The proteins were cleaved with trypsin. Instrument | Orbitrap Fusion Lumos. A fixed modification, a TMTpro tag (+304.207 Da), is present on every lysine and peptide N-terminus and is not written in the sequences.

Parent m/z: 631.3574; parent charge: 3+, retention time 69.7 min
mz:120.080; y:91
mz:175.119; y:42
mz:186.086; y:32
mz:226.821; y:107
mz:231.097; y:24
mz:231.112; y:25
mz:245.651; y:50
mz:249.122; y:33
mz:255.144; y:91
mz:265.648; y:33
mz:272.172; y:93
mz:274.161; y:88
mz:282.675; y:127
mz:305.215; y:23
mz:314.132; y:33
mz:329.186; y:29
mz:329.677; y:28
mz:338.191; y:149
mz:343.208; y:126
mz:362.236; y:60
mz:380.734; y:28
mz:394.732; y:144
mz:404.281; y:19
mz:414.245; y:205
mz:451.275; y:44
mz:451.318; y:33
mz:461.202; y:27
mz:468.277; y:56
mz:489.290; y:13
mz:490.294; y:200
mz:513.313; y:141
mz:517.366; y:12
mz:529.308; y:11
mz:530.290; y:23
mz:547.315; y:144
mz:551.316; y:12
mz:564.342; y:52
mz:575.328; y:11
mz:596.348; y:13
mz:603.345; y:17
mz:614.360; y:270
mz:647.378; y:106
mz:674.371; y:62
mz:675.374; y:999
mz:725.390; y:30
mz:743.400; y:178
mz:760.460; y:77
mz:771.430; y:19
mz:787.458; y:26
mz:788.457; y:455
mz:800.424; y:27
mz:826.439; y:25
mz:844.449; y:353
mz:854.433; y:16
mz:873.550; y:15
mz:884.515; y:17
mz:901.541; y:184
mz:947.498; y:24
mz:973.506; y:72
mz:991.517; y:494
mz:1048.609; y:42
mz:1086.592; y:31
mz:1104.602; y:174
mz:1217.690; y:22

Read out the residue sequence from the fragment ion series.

Charge 3+ and m/z 631.3574 put the neutral mass of the precursor at 1891.050 Da.

In the y series, reading runs from the C-terminus and begins at water plus a proton (19.018):
y1 175.119: +156.101 = R
y2 272.172: +97.053 = P
y3 343.208: +71.036 = A
y4 414.245: +71.037 = A
y5 513.313: +99.068 = V
y6 614.360: +101.047 = T
y7 743.400: +129.040 = E
y8 844.449: +101.049 = T
y9 991.517: +147.068 = F
y10 1104.602: +113.085 = L/I
y11 1217.690: +113.088 = L/I
Last y ion to MH+: 674.37 = a gap that this step does not resolve

b ladder, starting at 1.007 for a proton, read from the N-terminus:
b1 362.236: +361.229 = G with the terminal +304.21
b2 490.294: +128.058 = Q
b3 547.315: +57.021 = G
b4 675.374: +128.059 = Q
b5 788.457: +113.083 = L/I
b6 901.541: +113.084 = L/I
b7 1048.609: +147.068 = F

The peptide in the match is GQGQILFTETVAAPR, at 1891.049 Da by calculation. The masses do not tell L from I, so that choice is not read from the ladders.

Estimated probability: 99%
Assignments: {"175.12": "y1", "272.17": "y2", "343.21": "y3", "414.25": "y4", "513.31": "y5", "614.36": "y6", "743.40": "y7", "844.45": "y8", "991.52": "y9", "1104.60": "y10", "1217.69": "y11", "362.24": "b1", "490.29": "b2", "547.32": "b3", "675.37": "b4", "788.46": "b5", "901.54": "b6", "1048.61": "b7", "255.14": "y2-NH3", "596.35": "y6-H2O", "725.39": "y7-H2O", "826.44": "y8-H2O", "973.51": "y9-H2O", "1086.59": "y10-H2O", "529.31": "b3-H2O", "530.29": "b3-NH3", "771.43": "b5-NH3", "884.52": "b6-NH3", "647.38": "a4", "760.46": "a5", "873.55": "a6", "186.09": "int. QG", "231.10": "int. TE", "231.11": "int. FT-H2O", "249.12": "int. FT", "120.08": "immonium F", "305.22": "whole tag"}